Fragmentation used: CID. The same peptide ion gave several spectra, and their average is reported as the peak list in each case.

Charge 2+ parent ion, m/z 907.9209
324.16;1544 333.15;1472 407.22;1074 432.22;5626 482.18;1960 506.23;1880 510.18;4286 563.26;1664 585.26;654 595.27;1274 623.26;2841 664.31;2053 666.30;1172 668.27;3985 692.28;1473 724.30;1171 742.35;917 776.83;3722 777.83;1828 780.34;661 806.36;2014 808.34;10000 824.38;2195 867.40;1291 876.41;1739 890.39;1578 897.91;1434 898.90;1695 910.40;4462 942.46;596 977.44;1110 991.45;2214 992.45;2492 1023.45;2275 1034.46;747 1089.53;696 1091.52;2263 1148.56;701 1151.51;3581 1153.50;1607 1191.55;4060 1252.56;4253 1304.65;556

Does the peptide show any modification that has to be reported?
Yes. Modification entry: carbamidomethylation on C14 and oxidation on M16.

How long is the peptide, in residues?
Number of residues: 17.

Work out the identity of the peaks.
668.27 y5
1023.45 y9
1151.51 y11 +GA
1252.56 y12 +T
333.15 b3 +NFA
432.22 b4 +V
563.26 b5 +M
664.31 b6 +T
977.44 b10
1034.46 b11 +G
898.90 precursor-H2O^2+

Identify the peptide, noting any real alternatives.
- NFAVMTGANAGISC(+57.02)VM(+15.99)R [99%]

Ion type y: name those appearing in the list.
y5, y9, y11 and y12.

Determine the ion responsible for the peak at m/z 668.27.
The annotation at m/z 668.27 is y5, which stands for the last 5 residues (SCVMR), charge 1+.

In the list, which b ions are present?
b3, b4, b5, b6, b10 and b11.